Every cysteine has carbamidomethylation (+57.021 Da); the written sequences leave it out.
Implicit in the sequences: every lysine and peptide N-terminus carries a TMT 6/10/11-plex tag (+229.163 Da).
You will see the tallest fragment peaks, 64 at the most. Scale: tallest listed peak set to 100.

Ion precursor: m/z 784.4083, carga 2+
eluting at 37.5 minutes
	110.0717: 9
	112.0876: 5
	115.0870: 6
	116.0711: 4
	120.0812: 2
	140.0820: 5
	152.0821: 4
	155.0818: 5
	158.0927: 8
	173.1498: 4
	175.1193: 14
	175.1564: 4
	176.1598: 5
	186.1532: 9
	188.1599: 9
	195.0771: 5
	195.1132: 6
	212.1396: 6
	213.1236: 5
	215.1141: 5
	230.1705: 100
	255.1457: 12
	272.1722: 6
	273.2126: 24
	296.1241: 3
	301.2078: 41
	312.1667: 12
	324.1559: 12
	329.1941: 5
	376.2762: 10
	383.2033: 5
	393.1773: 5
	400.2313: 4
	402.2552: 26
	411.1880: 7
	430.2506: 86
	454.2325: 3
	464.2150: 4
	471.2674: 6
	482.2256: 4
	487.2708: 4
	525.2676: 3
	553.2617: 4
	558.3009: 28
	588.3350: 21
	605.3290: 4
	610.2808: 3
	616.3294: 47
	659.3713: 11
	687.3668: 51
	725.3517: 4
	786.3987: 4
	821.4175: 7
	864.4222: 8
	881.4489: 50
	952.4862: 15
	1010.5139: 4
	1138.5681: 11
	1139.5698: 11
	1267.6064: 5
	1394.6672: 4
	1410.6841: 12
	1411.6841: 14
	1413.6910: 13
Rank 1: AEWAPPESAAGPR
Assignment confidence: 0.99
Alternative assignments: n/a
Elemental formula: C67[13C]4H107N18[15N]O21 | Precursor error: +1.7 ppm | Share of listed intensity explained: 79% | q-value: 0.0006 | Source protein: Xaa-Arg dipeptidase (Pm20d2, A3KG59) | Location: 88-100 | Organism: Mus musculus | Stretches of unproven order: P5-E7
Explained peaks: y1 175.1193, y2 272.1722, y3 329.1941, y4 400.2313, y5 471.2674, y6 558.3009, y9 881.4489, y10 952.4862, y11 1138.5681, y12 1267.6064, b1 301.2078, b2 430.2506, b3 616.3294, b4 687.3668, b7 1010.5139, y1-NH3 158.0927, y2-NH3 255.1457, y3-NH3 312.1667, y4-NH3 383.2033, y9-NH3 864.4222, a1 273.2126, a2 402.2552, a3 588.3350, a4 659.3713, int GP 155.0818, int PP 195.1132, int PPE 324.1559, int PPES 411.1880, int PPESA 482.2256, int PPESAA 553.2617, imm R-NH3 112.0876, intact tag 230.1705, y11 13C 1139.5698

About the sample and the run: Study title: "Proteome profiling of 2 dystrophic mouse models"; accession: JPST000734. Species of origin: Mus musculus. The sample: strain: C57BL/6 background; material: tibialis anterior muscle; health: mixed: healthy and Duchenne muscular dystrophy models; time: 16 weeks of age; multiplexed genotypes: wild type, mdx, mdx52 (3 mice each); fraction: IEF fraction 46. The enzyme used for digestion was trypsin. Data were collected with HCD fragmentation on Q Exactive.